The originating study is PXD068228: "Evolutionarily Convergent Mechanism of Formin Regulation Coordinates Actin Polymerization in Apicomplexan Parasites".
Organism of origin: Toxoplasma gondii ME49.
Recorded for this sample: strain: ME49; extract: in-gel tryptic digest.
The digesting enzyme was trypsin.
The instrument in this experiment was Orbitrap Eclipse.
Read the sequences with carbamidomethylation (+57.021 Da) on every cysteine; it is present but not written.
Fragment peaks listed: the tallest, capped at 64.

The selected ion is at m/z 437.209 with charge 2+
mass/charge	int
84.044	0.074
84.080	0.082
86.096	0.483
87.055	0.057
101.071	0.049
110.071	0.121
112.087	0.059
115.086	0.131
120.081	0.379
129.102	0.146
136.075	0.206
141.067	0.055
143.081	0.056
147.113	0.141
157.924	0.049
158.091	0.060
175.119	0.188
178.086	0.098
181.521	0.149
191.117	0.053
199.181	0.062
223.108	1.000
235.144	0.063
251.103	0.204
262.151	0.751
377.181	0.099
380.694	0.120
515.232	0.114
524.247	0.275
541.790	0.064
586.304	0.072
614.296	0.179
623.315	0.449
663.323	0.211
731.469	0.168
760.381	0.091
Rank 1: SYVFDSR (confidence 0.99)
Elemental formula: C39H56N10O13
Theoretical neutral mass: 872.4028 Da
Explained intensity: 56%
Bond coverage: 5 of 6
Protein match: Synaptobrevin protein (TGME49_248100, S8G0D6)
Protein's organism: Toxoplasma gondii
Precursor neutral mass: 872.403 Da
Order not fixed by the main ion series: S1-Y2
What each peak is: R-NH3 immonium (112.09), F immonium (120.08), Y immonium (136.08), y1-NH3 (158.09), y1 (175.12), a2 (223.11), b2 (251.10), y2 (262.15), y3 (377.18), y4 (524.25), y5 (623.32)